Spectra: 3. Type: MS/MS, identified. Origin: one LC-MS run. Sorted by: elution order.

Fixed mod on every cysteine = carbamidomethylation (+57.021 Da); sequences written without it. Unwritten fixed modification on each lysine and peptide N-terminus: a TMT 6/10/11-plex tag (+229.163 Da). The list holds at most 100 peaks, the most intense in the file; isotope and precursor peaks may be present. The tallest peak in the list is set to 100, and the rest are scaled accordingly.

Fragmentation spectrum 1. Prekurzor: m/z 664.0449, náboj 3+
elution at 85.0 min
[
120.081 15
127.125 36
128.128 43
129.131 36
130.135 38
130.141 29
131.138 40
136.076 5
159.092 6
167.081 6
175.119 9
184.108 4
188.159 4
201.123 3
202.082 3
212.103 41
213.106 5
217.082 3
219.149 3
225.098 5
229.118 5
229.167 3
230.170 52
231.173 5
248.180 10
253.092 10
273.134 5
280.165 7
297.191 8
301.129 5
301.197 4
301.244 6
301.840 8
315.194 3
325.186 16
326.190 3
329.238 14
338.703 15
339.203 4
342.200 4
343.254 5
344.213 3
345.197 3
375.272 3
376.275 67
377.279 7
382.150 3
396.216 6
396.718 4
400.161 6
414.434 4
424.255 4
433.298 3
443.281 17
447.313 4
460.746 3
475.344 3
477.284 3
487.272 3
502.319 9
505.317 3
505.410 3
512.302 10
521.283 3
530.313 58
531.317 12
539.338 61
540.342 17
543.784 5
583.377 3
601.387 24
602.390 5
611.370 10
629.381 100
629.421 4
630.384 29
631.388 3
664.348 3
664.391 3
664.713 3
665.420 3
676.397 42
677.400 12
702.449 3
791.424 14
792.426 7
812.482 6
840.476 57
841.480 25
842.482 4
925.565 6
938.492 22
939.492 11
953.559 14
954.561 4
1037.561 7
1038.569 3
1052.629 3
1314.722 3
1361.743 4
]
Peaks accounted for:
376.28 y1+
539.34 y2+
676.40 y3+
338.70 y3++
791.42 y4+
396.22 y4++
938.49 y5+
1037.56 y6+
1361.74 y9+
329.24 b1+
443.28 b2+
530.31 b3+
629.38 b4+
840.48 b6+
953.56 b7+
1052.63 b8+
1314.72 b10+
460.75 y5-H2O++
512.30 b3-H2O+
611.37 b4-H2O+
301.24 a1+
502.32 a3+
601.39 a4+
812.48 a6+
925.57 a7+
184.11 internal PN-CO
202.08 internal NS
212.10 internal PN
225.10 internal DH-CO
253.09 internal DH
273.13 internal HY-CO
301.13 internal HY
325.19 internal PNI
400.16 internal FDH
424.26 internal VPNI
120.08 imm(F)
136.08 imm(Y)
230.17 whole tag
127.13 reporter
128.13 reporter
129.13 reporter
130.14 reporter
130.14 reporter
131.14 reporter
213.11 internal PN M+1
231.17 whole tag M+1
326.19 internal PNI M+1
339.20 y3++ M+1
377.28 y1+ M+1
396.72 y4++ M+1
531.32 b3+ M+1
540.34 y2+ M+1
602.39 a4+ M+1
630.38 b4+ M+1
631.39 b4+ M+2
677.40 y3+ M+1
792.43 y4+ M+1
841.48 b6+ M+1
842.48 b6+ M+2
939.49 y5+ M+1
954.56 b7+ M+1
1038.57 y6+ M+1
Match: VNSVPNIVFDHYK
Confidence in the match: 0.99

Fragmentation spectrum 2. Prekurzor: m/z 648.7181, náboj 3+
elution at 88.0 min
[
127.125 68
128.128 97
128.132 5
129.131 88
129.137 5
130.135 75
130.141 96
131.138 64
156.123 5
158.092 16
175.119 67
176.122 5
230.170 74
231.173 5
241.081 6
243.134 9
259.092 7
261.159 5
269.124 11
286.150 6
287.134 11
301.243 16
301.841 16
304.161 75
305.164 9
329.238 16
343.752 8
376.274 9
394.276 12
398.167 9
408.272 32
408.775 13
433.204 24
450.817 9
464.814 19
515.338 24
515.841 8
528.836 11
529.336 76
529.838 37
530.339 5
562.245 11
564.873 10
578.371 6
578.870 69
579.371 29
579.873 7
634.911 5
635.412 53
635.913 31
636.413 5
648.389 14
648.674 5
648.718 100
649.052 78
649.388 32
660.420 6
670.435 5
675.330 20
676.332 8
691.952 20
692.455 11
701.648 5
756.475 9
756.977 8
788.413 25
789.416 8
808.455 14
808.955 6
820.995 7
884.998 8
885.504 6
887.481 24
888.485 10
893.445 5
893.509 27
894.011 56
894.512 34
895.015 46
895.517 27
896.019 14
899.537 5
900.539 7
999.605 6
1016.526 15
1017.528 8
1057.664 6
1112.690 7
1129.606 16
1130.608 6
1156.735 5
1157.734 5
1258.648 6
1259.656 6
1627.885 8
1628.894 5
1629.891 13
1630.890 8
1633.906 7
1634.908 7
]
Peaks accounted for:
175.12 y1+
304.16 y2+
433.20 y3+
562.25 y4+
675.33 y5+
788.41 y6+
887.48 y7+
1016.53 y8+
1129.61 y9+
1258.65 y10+
808.46 y11++
329.24 b1+
343.75 b2++
408.27 b3++
464.81 b4++
1057.66 b5+
529.34 b5++
1156.74 b6+
578.87 b6++
635.41 b7++
691.95 b8++
756.48 b9++
821.00 b10++
158.09 y1-NH3+
286.15 y2-H2O+
287.13 y2-NH3+
301.24 a1+
648.72 prec+++
241.08 internal EE-H2O
243.13 internal EL
259.09 internal EE
230.17 whole tag
127.13 reporter
128.13 reporter
128.13 reporter
129.13 reporter
129.14 reporter
130.14 reporter
130.14 reporter
131.14 reporter
176.12 y1+ M+1
231.17 whole tag M+1
305.16 y2+ M+1
408.78 b3++ M+1
529.84 b5++ M+1
530.34 b5++ M+2
579.37 b6++ M+1
579.87 b6++ M+2
635.91 b7++ M+1
636.41 b7++ M+2
649.05 prec+++ M+1
649.39 prec+++ M+2
676.33 y5+ M+1
692.46 b8++ M+1
756.98 b9++ M+1
789.42 y6+ M+1
808.96 y11++ M+1
888.49 y7+ M+1
1017.53 y8+ M+1
1130.61 y9+ M+1
1157.73 b6+ M+1
1259.66 y10+ M+1
Match: VKELEVLLEEER
Confidence in the match: 0.99

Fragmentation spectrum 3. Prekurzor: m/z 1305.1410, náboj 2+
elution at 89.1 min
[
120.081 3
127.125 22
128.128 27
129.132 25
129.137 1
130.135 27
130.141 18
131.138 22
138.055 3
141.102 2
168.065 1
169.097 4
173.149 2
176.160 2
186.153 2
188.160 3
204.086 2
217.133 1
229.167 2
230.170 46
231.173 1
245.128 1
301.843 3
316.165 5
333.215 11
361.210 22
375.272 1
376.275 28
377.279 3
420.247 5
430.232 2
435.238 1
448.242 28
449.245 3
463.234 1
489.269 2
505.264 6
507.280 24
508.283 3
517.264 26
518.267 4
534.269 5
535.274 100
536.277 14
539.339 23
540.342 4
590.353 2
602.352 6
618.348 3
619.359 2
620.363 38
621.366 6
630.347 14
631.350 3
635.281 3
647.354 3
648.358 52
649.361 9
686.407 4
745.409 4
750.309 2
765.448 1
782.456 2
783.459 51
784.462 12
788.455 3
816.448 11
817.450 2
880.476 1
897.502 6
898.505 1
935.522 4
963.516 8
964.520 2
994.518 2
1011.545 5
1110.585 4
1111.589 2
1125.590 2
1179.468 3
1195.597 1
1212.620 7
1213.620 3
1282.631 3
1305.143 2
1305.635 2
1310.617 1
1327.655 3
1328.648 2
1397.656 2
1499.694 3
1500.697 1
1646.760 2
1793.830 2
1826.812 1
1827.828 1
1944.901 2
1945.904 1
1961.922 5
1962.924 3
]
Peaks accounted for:
376.28 y1+
539.34 y2+
686.41 y3+
783.46 y4+
897.50 y5+
1011.55 y6+
1125.59 y7+
1212.62 y8+
1327.66 y9+
1499.69 y11+
1646.76 y12+
1793.83 y13+
1961.92 y15+
361.21 b1+
448.24 b2+
535.27 b3+
648.36 b4+
745.41 b5+
816.45 b6+
963.52 b7+
1110.59 b8+
1282.63 b10+
1397.66 b11+
1826.81 b15+
765.45 y4-H2O+
880.48 y5-NH3+
994.52 y6-NH3+
1195.60 y8-NH3+
1310.62 y9-NH3+
1944.90 y15-NH3+
430.23 b2-H2O+
517.26 b3-H2O+
630.35 b4-H2O+
333.22 a1+
420.25 a2+
507.28 a3+
620.36 a4+
788.46 a6+
935.52 a7+
1305.14 prec++
141.10 internal PA-CO
169.10 internal PA
217.13 internal PF-CO
245.13 internal PF
316.17 internal PAF
463.23 internal PAFF
635.28 internal PAFFGD
120.08 imm(F)
230.17 whole tag
127.13 reporter
128.13 reporter
129.13 reporter
129.14 reporter
130.14 reporter
130.14 reporter
131.14 reporter
231.17 whole tag M+1
377.28 y1+ M+1
449.25 b2+ M+1
508.28 a3+ M+1
518.27 b3-H2O+ M+1
536.28 b3+ M+1
540.34 y2+ M+1
621.37 a4+ M+1
631.35 b4-H2O+ M+1
649.36 b4+ M+1
784.46 y4+ M+1
817.45 b6+ M+1
898.51 y5+ M+1
964.52 b7+ M+1
1111.59 b8+ M+1
1213.62 y8+ M+1
1305.64 prec++ M+1
1328.65 y9+ M+1
1500.70 y11+ M+1
1827.83 b15+ M+1
1945.90 y15-NH3+ M+1
1962.92 y15+ M+1
Match: MSSIPAFFGDDSNNNPFYK
Confidence in the match: 0.99

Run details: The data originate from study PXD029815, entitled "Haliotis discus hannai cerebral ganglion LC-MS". The origin of the sample is Haliotis discus hannai. Recorded for this sample: run type: fraction series; material: cerebral ganglion; time of day: 00:00 (group D) and 12:00 (group L) mixed in TMT set. Protease used: trypsin. Fragmentation: HCD; instrument: LTQ FT.